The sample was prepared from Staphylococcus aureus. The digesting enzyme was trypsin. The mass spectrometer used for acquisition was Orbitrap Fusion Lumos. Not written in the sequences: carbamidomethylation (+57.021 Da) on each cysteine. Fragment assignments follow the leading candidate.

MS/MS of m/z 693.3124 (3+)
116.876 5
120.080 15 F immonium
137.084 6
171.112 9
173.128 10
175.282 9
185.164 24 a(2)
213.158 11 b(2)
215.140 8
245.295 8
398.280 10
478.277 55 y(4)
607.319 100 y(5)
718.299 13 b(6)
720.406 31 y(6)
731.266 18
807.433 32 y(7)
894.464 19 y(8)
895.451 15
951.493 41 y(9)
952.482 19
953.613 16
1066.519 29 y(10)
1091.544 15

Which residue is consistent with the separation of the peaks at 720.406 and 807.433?
gap=87.027; residue=serine (S); residue mass=87.032

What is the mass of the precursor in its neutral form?
Neutral mass = 3 × (m/z − 1.00728) = 2076.915 Da.

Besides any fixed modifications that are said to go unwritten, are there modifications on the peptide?
Yes. Modification list: oxidation on M6 and oxidation on M7.

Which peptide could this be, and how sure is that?
VLDNEM(ox)M(ox)FDGSSIEGFVR (prob. 99%)

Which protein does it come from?
Glutamine synthetase (glnA, P0A040), residues 47 to 64; the same sequence is also encoded elsewhere (other genes: 5).

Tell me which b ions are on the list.
b2 and b6.

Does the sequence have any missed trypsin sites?
None were missed.

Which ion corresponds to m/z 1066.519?
The identity of the m/z 1066.519 peak is y(10): the last 10 residues (DGSSIEGFVR), charge 1+.